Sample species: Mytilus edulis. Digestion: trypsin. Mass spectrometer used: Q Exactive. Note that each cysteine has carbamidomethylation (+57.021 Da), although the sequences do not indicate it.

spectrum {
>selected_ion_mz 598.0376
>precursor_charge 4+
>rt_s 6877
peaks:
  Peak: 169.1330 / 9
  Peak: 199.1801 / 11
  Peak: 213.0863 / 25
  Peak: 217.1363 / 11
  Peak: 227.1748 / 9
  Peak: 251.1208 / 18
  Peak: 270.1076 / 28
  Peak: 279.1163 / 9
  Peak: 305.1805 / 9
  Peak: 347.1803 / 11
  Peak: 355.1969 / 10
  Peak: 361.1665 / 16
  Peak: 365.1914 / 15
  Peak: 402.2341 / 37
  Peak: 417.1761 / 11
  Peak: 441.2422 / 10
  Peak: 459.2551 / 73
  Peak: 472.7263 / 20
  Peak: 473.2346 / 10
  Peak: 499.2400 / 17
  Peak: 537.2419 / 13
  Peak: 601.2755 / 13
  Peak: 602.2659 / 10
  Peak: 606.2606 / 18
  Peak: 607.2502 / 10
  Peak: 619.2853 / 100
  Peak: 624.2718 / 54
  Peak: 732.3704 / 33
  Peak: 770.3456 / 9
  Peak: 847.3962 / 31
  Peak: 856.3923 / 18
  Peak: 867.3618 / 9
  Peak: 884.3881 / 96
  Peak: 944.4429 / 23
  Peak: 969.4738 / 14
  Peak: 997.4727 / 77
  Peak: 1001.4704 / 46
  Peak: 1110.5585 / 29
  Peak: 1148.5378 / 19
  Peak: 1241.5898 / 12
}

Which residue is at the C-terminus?
That is lysine (K).

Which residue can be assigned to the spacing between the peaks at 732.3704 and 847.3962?
The separation is 115.0258, consistent with aspartate (D) at residue mass 115.0269.

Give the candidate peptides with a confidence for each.
NLHGDSPYLIMFGPDICGPGTK, secure

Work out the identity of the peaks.
305.1805 (y3 +GTK) | 402.2341 (y4 +P) | 459.2551 (y5 +G) | 619.2853 (y6 +C) | 732.3704 (y7 +I) | 847.3962 (y8 +D) | 944.4429 (y9 +P) | 472.7263 (y9²⁺) | 1001.4704 (y10 +G) | 1148.5378 (y11 +F) | 365.1914 (b3 +NLH) | 537.2419 (b5 +GD) | 624.2718 (b6 +S) | 361.1665 (b7²⁺ +P) | 884.3881 (b8 +Y) | 997.4727 (b9 +L) | 499.2400 (b9²⁺) | 1110.5585 (b10 +I) | 1241.5898 (b11 +M) | 441.2422 (y5-H2O) | 601.2755 (y6-H2O) | 347.1803 (b3-H2O) | 606.2606 (b6-H2O) | 607.2502 (b6-NH3) | 867.3618 (b8-NH3) | 856.3923 (a8) | 969.4738 (a9) | 199.1801 (int(LI-CO)) | 213.0863 (int(PD)) | 227.1748 (int(LI)) | 251.1208 (int(MF-CO)) | 270.1076 (int(GPD)) | 279.1163 (int(MF)) | 417.1761 (int(FGPD))

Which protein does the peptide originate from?
Calreticulin (MEDL_18512, A0A8S3R7D4), residues 121 to 142 (other genes whose proteins hold it: 1).

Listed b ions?
b3, b5, b6, b7, b8, b9, b10 and b11.

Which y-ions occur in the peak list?
y3, y4, y5, y6, y7, y8, y9, y10 and y11.